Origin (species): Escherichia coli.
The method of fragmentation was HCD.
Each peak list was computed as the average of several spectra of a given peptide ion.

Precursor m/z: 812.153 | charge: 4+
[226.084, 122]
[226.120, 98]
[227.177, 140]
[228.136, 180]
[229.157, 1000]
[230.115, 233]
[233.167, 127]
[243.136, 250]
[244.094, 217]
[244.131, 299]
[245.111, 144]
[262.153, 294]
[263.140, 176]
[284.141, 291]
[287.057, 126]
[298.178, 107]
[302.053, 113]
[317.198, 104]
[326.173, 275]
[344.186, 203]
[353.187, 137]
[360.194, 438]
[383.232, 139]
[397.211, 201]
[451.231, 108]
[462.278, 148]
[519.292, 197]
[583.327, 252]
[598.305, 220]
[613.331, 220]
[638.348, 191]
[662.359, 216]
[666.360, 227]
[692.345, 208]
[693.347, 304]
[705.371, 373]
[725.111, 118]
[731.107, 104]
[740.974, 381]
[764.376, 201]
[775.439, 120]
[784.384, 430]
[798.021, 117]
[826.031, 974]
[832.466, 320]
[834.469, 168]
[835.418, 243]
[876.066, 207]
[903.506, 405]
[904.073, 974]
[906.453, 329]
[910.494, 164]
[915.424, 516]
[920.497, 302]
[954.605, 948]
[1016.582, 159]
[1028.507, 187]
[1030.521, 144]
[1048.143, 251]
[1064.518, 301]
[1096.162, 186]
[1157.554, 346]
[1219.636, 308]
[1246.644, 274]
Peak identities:
226.120 b4^2
326.173 internal PEV
397.211 internal PEVA
451.231 b4
462.278 y4
598.305 b5
662.359 y6
775.439 y7
784.384 b6
832.466 y8
903.506 y9
915.424 b7
1016.582 y10
1028.507 b8
1157.554 b9
1246.644 y12
ID: HLAEFWMLEPEVAFAN(+0.98)LN(+0.98)DIAGLAEAMLK
Confidence: 0.99
PTMs: deamidation on N16 and deamidation on N18
Chemical formula: C149H225N33O44S2
Share of listed intensity explained: 23%
Bond coverage: 13 of 28
Organism: Escherichia coli